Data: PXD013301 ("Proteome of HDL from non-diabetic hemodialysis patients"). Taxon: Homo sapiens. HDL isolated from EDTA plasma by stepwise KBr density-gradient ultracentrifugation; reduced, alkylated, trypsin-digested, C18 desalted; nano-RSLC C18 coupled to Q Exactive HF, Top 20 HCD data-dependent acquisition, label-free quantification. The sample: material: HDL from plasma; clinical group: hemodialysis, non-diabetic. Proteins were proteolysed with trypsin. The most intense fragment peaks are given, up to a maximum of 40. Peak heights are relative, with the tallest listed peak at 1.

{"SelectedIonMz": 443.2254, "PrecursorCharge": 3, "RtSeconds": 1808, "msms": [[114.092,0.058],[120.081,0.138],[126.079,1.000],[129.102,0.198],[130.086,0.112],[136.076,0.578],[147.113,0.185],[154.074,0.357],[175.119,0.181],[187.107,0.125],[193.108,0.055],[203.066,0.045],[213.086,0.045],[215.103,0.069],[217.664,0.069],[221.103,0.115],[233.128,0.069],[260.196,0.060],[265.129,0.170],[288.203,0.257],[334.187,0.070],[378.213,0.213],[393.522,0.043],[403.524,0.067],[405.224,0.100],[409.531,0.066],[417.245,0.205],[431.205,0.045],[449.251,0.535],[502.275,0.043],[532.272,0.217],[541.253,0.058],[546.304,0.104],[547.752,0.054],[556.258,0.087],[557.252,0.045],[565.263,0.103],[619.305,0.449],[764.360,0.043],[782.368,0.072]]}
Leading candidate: [+26.0157]-THLAPYSDELR
Posterior probability: 85%
Precursor mass error: -1.8 ppm | Cleavages seen: 9 of 10 | Species: Homo sapiens | Precursor neutral mass: 1326.654 Da | Stretches of unproven order: T1-H2
Ions assigned:
- y1, 175.119
- y2, 288.203
- y3, 417.245
- y4, 532.272
- y5, 619.305
- y6, 782.368
- b2, 265.129
- b3, 378.213
- b4, 449.251
- b5, 546.304
- y6-H2O, 764.360
- y7-H2O^2, 431.205
- int(SD), 203.066
- imm Y, 136.076